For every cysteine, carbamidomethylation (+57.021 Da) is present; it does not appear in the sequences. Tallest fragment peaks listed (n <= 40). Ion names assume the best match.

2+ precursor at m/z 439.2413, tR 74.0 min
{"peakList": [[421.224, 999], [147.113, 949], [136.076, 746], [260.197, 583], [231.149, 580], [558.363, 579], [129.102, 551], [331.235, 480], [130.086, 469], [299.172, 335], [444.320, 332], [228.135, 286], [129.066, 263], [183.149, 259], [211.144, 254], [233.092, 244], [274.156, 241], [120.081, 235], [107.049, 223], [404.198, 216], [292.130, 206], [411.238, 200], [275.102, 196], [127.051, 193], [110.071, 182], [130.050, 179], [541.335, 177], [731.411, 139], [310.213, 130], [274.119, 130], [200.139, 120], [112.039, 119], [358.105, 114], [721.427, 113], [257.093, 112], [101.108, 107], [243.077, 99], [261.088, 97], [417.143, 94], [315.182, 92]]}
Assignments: y1 +K = 147.113 | y2 +L = 260.197 | y3 +A = 331.235 | y4 +L = 444.320 | y5 +N = 558.363 | y6 +Y = 721.427 | y1-H2O = 129.102 | y1-NH3 = 130.086 | y5-NH3 = 541.335 | b3-NH3 = 417.143 | a1 = 129.066 | a2 = 292.130 | internal NL-CO = 200.139 | internal NL = 228.135 | internal NLA = 299.172 | K immonium = 101.108 | Y immonium = 136.076
Candidates, best first:
#1 (+42.01)-NYNLALK (high)
Modified residues: acetylation on the N-terminus; Theoretical neutral mass: 876.4705 Da; Intensity explained: 55%; Cleavages seen: 6 of 6; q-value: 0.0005; Neutral mass: 876.468 Da; Order not fixed by the main ion series: none

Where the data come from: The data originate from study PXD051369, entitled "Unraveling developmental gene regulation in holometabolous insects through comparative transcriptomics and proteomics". The origin of the sample is Bombyx mori. Sample conditions: material: whole animal; time: egg, freshly laid (white); stage: egg. Digestion of the proteins employed trypsin. Peptides were fragmented with HCD and the spectra were recorded on Orbitrap Exploris 480.